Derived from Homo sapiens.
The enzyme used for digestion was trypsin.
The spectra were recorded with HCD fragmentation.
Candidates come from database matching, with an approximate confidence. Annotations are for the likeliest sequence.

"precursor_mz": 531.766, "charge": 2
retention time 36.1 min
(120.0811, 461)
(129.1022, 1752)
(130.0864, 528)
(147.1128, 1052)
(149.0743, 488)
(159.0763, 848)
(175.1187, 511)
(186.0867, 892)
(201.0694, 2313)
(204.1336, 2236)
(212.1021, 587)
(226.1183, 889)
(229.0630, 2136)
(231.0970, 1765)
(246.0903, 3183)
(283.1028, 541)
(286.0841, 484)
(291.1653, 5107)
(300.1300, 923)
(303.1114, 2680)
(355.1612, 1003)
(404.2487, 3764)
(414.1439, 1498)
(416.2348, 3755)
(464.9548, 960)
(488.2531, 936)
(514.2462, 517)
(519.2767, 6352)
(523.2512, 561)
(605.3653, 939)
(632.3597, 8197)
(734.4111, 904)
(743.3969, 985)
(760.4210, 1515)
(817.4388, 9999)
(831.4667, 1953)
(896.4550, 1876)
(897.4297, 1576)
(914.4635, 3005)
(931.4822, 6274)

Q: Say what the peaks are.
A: 147.1128 is y1 +K, 204.1336 is y2 +G, 291.1653 is y3 +S, 404.2487 is y4 +L, 519.2767 is y5 +D, 632.3597 is y6 +L, 760.4210 is y7 +Q, 817.4388 is y8 +G, 931.4822 is y9 +N, 246.0903 is b2 +MN, 303.1114 is b3 +G, 129.1022 is y1-H2O, 130.0864 is y1-NH3, 743.3969 is y7-NH3, 914.4635 is y9-NH3, 229.0630 is b2-NH3, 286.0841 is b3-NH3, 414.1439 is b4-NH3, 523.2512 is prec-NH3 2+, 186.0867 is int GQ, 300.1300 is int NGQ

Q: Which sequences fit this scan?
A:
1. MNGQLDLSGK [firm]